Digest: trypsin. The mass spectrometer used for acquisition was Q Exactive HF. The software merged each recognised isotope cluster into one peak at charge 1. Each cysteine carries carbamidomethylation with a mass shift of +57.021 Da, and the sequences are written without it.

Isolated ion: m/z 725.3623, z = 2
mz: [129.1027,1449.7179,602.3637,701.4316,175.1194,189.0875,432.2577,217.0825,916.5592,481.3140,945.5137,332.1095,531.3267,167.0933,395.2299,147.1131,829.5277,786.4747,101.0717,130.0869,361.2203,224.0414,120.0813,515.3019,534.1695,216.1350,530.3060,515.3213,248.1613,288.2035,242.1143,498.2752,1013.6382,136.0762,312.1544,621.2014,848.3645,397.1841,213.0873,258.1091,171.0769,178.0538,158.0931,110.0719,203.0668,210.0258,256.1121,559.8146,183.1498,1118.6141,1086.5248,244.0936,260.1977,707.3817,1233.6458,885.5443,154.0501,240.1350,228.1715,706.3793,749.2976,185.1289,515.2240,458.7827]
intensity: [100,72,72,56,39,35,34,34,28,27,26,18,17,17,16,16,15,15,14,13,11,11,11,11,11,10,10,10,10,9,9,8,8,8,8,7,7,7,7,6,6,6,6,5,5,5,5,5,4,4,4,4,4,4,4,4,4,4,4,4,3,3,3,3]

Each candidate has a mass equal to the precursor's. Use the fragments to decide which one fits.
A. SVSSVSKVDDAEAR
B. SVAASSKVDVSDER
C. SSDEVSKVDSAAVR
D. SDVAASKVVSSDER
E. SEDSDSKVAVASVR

The answer is E.

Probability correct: 99%
Ions assigned:
m/z 175.1194: y1
m/z 361.2203: y3
m/z 432.2577: y4
m/z 531.3267: y5
m/z 602.3637: y6
m/z 701.4316: y7
m/z 829.5277: y8
m/z 916.5592: y9
m/z 458.7827: y9²⁺
m/z 1118.6141: y11
m/z 559.8146: y11²⁺
m/z 1233.6458: y12
m/z 217.0825: b2
m/z 332.1095: b3
m/z 534.1695: b5
m/z 621.2014: b6
m/z 749.2976: b7
m/z 848.3645: b8
m/z 158.0931: y1-NH3
m/z 189.0875: a2
m/z 1449.7179: precursor
m/z 203.0668: int(DS)
m/z 216.1350: int(SK)
m/z 228.1715: int(KV)